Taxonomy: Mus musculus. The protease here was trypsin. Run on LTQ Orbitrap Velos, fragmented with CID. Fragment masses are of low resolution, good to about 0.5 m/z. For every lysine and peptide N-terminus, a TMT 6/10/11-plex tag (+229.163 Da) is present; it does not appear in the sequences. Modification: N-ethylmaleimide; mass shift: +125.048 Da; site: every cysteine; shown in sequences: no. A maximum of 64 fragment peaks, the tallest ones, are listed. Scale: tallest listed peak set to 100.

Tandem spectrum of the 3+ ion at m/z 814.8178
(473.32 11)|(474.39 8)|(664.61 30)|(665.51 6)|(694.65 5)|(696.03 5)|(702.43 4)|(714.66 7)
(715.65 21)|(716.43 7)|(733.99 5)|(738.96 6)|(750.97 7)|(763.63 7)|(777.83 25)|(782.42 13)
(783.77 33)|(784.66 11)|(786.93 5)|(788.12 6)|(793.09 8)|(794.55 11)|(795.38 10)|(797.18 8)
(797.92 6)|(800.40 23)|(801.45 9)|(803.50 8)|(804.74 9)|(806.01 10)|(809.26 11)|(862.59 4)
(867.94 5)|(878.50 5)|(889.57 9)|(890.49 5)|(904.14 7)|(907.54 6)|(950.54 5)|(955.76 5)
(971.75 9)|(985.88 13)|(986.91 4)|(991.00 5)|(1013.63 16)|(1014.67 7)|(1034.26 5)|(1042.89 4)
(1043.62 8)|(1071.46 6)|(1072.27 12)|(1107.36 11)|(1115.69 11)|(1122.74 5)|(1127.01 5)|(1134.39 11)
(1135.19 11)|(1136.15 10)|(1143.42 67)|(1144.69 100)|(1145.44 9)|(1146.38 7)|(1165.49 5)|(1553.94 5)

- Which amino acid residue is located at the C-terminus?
  Residue: lysine (K).

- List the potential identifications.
  - AGSSKPEASRPLTTGAPK 99%

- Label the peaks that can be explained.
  [(664.61, "y11^2"), (777.83, "y13^2"), (715.65, "b10^2"), (1013.63, "y8"), (985.88, "b16^2"), (1115.69, "b7"), (473.32, "y2"), (889.57, "b5"), (803.50, "y6"), (1014.67, "y8 M+1"), (1553.94, "y13"), (890.49, "b5 M+1"), (702.43, "y5")]

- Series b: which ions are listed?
  b5, b7, b10 and b16.

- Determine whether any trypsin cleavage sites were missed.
  No missed sites.

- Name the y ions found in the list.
  y2, y5, y6, y8, y11 and y13.